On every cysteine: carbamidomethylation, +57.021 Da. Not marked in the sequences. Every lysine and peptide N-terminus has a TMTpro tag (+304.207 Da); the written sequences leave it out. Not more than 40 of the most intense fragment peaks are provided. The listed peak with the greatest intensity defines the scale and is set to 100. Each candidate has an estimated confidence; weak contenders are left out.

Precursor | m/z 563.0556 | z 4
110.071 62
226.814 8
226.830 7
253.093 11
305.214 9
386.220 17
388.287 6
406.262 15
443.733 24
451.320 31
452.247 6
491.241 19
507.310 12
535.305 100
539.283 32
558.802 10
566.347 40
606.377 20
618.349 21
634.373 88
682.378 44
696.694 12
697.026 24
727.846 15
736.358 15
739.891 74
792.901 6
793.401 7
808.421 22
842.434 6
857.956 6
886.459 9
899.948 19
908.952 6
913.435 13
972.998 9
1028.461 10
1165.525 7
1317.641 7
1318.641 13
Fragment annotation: 451.32 y1 | 566.35 y2 | 618.35 y8^2 | 682.38 y9^2 | 739.89 y10^2 | 808.42 y11^2 | 539.28 y11^3 | 857.96 y12^2 | 406.26 b1 | 535.31 b2 | 634.37 b3 | 386.22 b4^2 | 886.46 b5 | 443.73 b5^2 | 736.36 b10^2 | 491.24 b10^3 | 792.90 b11^2 | 842.43 b12^2 | 899.95 b13^2 | 727.85 b10-NH3^2 | 507.31 a2 | 606.38 a3 | 558.80 prec-NH3^4 | 253.09 int(HD) | 110.07 immonium H | 305.21 tag ion | 793.40 b11^2 isotope
Possible identities:
1. TEVHDQGERDLVDK | 99%
Chemical formula: C83[13C]14H159N23[15N]4O33
Share of listed intensity explained: 85%
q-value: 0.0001
Protein match: Methyl-accepting chemotaxis protein (trg, Q6MJZ4)
Observed mass: 2248.193 Da
Stretches of unproven order: G7-D10

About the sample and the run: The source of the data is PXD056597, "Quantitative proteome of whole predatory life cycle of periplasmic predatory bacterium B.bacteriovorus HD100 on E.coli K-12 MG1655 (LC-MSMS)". Sampled organism(s): Bdellovibrio bacteriovorus HD100. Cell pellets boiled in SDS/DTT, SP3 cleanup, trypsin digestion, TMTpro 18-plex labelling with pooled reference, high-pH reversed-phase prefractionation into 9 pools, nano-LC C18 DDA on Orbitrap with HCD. Sample conditions: strain: HD100 and K-12 MG1655; material: cell pellet; genotype: wild type; medium: Ca/HEPES buffer. Digestion was done with trypsin. These spectra were measured on Orbitrap Fusion Lumos.